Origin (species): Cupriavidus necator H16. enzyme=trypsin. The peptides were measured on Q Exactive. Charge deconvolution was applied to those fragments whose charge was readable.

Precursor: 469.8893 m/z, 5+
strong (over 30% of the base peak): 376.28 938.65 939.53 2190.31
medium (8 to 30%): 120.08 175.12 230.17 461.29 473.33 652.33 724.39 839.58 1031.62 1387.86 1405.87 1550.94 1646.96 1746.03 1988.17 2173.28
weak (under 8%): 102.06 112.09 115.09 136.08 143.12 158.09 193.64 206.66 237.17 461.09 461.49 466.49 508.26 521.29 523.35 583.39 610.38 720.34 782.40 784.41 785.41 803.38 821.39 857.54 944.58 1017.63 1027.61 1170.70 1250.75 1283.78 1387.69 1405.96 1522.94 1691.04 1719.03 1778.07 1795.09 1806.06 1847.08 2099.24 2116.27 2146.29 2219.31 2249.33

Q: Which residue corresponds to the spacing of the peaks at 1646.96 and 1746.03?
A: The peaks are 99.07 apart, matching valine (V) with residue mass 99.07.

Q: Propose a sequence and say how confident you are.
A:
* [TMT6plex]-RITVTGSTLRPRPASFK[TMT6plex], confident

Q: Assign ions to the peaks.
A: 376.28 y(1); 523.35 y(2); 610.38 y(3); 1031.62 y(7); 1646.96 y(13); 1746.03 y(14); 1847.08 y(15); 193.64 b(1)++; 857.54 b(6); 944.58 b(7); 1170.70 y(8)-NH3; 1283.78 y(9)-NH3; 1027.61 b(8)-H2O; 1550.94 b(12)-NH3; 1719.03 b(14)-NH3; 1806.06 b(15)-NH3; 466.49 p-NH3^5; 112.09 R-NH3 immonium; 120.08 F immonium; 230.17 cleaved tag

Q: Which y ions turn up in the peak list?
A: y1, y2, y3, y7, y13, y14 and y15.

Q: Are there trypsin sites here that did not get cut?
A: 1 missed, following R1.

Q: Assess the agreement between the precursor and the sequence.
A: The theoretical value, m/z 469.8895, yields a relative error of -0.3 ppm.